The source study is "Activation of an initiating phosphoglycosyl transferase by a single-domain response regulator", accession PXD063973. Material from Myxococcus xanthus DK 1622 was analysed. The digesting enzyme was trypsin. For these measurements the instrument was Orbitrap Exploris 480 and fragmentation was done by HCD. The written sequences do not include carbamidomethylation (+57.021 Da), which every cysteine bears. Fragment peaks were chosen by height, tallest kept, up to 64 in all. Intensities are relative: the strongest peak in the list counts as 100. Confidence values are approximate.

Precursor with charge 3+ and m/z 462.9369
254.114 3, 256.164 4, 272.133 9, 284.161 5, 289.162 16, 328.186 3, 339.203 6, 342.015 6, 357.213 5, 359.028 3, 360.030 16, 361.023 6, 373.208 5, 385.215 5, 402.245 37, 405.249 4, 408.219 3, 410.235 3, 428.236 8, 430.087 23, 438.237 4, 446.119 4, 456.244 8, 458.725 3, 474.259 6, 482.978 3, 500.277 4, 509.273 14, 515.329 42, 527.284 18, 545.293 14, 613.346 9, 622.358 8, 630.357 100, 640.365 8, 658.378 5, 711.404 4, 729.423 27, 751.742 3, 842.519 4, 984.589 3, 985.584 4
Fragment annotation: y2 +NR at 289.162 | y3 +I at 402.245 | y4 +L at 515.329 | y5 +D at 630.357 | y6 +V at 729.423 | y7 +L at 842.519 | y9 +AA at 984.589 | b5 at 474.259 | b6 +A at 545.293 | b7 +L at 658.378 | y2-NH3 at 272.133 | y6-H2O at 711.404 | b5-H2O at 456.244 | b6-H2O at 527.284 | b7-H2O at 640.365 | internal LAA at 256.164 | internal LVD at 328.186 | internal TLAA at 357.213 | internal STLA at 373.208 | y9 iso1 at 985.584
Leading candidate: TSTLAALVDLINR
P(correct): 0.99
Lower-ranked matches: none
Chemical formula: C60H107N17O20; Bond coverage: 8 of 12; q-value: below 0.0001; Order not fixed by the main ion series: T1-L4, N12-R13